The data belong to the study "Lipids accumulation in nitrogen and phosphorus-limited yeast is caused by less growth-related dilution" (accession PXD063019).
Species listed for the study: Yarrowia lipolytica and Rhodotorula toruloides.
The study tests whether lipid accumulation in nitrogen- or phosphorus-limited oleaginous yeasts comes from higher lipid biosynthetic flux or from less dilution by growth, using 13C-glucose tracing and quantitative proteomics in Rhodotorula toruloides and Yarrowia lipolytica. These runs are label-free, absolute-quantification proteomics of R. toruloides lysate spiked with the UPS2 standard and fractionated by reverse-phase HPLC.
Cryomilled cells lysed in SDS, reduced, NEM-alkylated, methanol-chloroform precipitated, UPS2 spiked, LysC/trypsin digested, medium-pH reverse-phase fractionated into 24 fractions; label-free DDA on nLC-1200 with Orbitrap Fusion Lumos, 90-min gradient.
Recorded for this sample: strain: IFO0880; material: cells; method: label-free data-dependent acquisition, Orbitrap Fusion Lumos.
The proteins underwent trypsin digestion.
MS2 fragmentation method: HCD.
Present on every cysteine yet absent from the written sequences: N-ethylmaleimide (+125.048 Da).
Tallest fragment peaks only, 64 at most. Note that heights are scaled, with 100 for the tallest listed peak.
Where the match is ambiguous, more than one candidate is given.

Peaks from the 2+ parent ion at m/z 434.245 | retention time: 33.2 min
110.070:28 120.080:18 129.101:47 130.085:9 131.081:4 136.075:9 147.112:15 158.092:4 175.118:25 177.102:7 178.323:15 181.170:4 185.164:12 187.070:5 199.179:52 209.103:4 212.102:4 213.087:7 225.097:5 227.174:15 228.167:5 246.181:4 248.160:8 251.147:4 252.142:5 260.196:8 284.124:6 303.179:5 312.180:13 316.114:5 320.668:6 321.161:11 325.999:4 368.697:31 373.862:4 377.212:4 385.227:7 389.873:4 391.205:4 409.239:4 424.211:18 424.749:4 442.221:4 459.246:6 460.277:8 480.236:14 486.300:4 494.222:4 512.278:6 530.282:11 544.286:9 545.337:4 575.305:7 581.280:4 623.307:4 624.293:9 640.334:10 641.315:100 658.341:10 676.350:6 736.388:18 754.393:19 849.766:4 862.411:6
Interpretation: LLQ(-17.03)AFHR (75%)
Labelled peaks:
y1 +R: 175.118
y2 +H: 312.180
y3 +F: 459.246
y4 +A: 530.282
y5 +Q(-17.03): 641.315
y5^2+: 321.161
y6 +L: 754.393
b2 +LL: 227.174
b4 +Q(-17.03)A: 409.239
y1-17: 158.092
y3-17: 442.221
y5-17: 624.293
b6-17: 676.350
a2: 199.179
imm. H: 110.070
imm. F: 120.080